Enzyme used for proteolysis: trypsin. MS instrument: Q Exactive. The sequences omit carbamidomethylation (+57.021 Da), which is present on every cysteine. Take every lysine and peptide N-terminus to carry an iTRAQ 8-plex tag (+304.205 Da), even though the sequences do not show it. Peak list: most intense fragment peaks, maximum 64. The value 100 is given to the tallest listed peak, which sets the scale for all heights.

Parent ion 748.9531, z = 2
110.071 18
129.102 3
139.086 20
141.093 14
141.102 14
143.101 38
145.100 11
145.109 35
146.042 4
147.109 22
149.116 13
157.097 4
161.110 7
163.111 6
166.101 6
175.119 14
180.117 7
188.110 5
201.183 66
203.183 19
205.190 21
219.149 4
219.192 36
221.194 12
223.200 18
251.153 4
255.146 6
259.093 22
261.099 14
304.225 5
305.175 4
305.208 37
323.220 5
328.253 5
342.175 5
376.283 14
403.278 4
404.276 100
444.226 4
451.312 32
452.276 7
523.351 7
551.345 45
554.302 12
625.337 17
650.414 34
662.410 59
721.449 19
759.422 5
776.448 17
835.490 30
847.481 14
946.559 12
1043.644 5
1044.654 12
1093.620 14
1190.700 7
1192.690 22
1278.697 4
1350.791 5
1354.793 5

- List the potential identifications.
  VFVANPNK
Match probability: 0.99
Could also be: none found

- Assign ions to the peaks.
  - b1, 404.28
- y3, 662.41
- b2, 551.35
- whole tag, 305.21
- b3, 650.41
- y1, 451.31
- b5, 835.49
- b4, 721.45
- y4, 776.45
- y7, 1093.62
- y5, 847.48
- a1, 376.28
- y6, 946.56
- a2, 523.35
- y4-NH3, 759.42

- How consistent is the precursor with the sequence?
  The mass error is -3.7 ppm, as the calculated m/z is 748.9559.